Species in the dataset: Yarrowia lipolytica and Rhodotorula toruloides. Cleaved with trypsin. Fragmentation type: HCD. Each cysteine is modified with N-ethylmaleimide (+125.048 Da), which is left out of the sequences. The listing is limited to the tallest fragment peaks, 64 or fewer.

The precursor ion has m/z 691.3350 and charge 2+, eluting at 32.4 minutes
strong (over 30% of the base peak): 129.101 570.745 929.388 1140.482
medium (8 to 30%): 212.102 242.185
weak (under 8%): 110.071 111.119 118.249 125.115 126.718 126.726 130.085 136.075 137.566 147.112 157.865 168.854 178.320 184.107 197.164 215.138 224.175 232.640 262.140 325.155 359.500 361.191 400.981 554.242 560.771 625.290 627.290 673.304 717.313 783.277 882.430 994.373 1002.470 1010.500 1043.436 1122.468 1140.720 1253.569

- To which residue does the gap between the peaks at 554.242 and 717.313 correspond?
  That is a gap of 163.071, so it matches tyrosine (Y) (residue mass 163.063).

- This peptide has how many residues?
  A total of 11 residues.

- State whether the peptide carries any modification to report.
  None to report.

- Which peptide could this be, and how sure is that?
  {"KIPNPDYYEDK": "99%"}

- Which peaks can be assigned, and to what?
  * 129.101 = y_1-H2O
* 130.085 = y_1-NH3
* 136.075 = immonium Y
* 147.112 = y_1
* 184.107 = int. PN-CO
* 212.102 = int. PN
* 224.175 = b_2-H2O
* 242.185 = b_2
* 262.140 = y_2
* 554.242 = y_4
* 560.771 = b_9^2
* 570.745 = y_9^2
* 627.290 = y_10^2
* 717.313 = y_5
* 783.277 = int. PDYYED
* 929.388 = y_7
* 1043.436 = y_8
* 1122.468 = y_9-H2O
* 1140.482 = y_9
* 1253.569 = y_10

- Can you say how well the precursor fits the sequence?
  Calc. m/z 691.3353, error -0.5 ppm.

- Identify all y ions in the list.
  y1, y2, y4, y5, y7, y8, y9 and y10.

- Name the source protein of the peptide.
  Calnexin (FGENESH: predicted gene_1.472, A0A0K3CBU3, Rhodotorula toruloides), residues 362 to 372.